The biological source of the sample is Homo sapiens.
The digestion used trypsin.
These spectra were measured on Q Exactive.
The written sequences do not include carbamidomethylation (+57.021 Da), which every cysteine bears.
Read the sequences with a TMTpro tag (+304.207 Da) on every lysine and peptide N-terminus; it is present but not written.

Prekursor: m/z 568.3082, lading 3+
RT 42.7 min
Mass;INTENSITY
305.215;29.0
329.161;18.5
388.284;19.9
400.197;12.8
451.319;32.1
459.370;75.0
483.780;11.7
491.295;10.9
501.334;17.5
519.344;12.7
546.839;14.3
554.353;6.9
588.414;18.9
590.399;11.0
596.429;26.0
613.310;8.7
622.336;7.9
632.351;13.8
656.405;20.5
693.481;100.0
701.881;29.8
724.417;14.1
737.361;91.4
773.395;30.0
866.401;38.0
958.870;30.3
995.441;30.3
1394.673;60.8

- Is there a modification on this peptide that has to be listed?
  Negative.

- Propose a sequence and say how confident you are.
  {"WMDEETRK": "secure, 99%"}

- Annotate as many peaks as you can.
  737.361 [b3] | 866.401 [b4] | 451.319 [y1] | 995.441 [b5] | 305.215 [cleaved tag] | 483.780 [y5^2+] | 590.399 [y2-NH3] | 491.295 [b1] | 622.336 [b2]